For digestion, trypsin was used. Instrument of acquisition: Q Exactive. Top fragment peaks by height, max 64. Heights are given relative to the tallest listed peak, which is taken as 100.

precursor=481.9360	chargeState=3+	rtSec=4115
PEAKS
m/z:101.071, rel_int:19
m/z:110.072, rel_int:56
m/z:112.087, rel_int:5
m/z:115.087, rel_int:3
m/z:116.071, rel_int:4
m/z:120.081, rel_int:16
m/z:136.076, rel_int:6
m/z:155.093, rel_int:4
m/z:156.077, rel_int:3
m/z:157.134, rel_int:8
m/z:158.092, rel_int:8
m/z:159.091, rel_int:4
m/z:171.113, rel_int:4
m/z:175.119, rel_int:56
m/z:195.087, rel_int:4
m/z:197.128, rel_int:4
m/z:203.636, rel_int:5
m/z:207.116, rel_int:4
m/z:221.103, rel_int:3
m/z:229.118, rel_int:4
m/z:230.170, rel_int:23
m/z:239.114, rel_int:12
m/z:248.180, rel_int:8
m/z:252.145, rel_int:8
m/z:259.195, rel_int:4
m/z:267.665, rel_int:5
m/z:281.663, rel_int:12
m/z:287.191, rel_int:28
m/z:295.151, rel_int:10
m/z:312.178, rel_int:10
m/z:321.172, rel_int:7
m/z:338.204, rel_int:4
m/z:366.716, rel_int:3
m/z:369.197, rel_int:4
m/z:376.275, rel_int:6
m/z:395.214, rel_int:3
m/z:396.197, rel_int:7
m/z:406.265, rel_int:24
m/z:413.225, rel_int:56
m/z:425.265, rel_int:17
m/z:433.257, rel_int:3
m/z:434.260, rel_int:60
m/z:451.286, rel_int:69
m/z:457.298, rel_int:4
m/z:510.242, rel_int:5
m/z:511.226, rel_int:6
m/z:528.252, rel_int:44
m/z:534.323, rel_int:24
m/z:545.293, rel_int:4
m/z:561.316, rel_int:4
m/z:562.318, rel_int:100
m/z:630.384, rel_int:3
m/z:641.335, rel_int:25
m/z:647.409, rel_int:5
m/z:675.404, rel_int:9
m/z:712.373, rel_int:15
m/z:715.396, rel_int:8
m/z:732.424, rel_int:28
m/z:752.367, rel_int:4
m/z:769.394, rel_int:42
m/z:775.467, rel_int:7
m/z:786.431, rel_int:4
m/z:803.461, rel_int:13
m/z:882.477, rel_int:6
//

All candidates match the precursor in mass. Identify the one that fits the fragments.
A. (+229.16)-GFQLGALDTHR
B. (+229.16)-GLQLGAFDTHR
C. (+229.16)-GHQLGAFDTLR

(A)
Matched b and y ions by option: 16 for A, 6 for B and 2 for C.

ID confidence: very strong
Assignments:
* 101.071 = Imm-Q
* 110.072 = Imm-H
* 112.087 = Imm-R-NH3
* 120.081 = Imm-F
* 158.092 = y1-NH3
* 171.113 = internal-LG
* 175.119 = y1
* 207.116 = y3^2
* 221.103 = internal-TH-H2O
* 229.118 = internal-LD
* 230.170 = whole tag
* 239.114 = internal-TH
* 259.195 = a1
* 287.191 = b1
* 295.151 = y2-NH3
* 312.178 = y2
* 321.172 = y5^2
* 395.214 = y3-H2O
* 396.197 = y3-NH3
* 406.265 = a2
* 413.225 = y3
* 434.260 = b2
* 510.242 = y4-H2O
* 511.226 = y4-NH3
* 528.252 = y4
* 534.323 = a3
* 545.293 = b3-NH3
* 562.318 = b3
* 641.335 = y5
* 647.409 = a4
* 675.404 = b4
* 712.373 = y6
* 715.396 = b5-NH3
* 732.424 = b5
* 752.367 = y7-NH3
* 769.394 = y7
* 775.467 = a6
* 786.431 = b6-NH3
* 803.461 = b6
* 882.477 = y8